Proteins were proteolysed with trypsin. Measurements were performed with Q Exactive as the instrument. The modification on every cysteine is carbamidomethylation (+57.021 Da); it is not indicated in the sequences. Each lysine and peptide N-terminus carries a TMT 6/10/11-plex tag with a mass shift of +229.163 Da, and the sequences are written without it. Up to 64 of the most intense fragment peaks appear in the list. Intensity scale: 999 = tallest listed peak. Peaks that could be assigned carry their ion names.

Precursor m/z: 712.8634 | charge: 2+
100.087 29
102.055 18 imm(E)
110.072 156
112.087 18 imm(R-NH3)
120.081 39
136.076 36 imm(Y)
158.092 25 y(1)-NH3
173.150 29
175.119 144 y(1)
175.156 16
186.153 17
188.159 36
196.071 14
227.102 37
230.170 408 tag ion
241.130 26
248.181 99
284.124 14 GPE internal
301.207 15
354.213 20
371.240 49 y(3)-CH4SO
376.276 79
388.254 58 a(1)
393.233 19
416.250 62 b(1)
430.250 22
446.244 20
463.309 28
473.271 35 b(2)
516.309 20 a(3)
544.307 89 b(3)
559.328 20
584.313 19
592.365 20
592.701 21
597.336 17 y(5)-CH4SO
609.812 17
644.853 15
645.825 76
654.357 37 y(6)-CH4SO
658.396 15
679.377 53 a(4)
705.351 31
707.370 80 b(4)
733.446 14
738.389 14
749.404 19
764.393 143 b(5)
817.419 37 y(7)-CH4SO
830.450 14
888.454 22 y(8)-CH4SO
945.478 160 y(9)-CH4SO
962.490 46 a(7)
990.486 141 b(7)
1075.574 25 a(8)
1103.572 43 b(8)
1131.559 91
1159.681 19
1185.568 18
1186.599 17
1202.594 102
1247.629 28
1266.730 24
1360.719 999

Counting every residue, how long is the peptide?
It contains 10 residues.

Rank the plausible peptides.
#1 WGAYGPELM(+15.99)R (0.99)

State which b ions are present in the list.
b1, b2, b3, b4, b5, b7 and b8.

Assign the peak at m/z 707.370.
It is b(4) at m/z 707.370: the first 4 residues (WGAY), charge 1+.

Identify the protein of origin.
Proline--tRNA ligase (proS, Q99UK9), residues 86 to 95.

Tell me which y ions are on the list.
y1.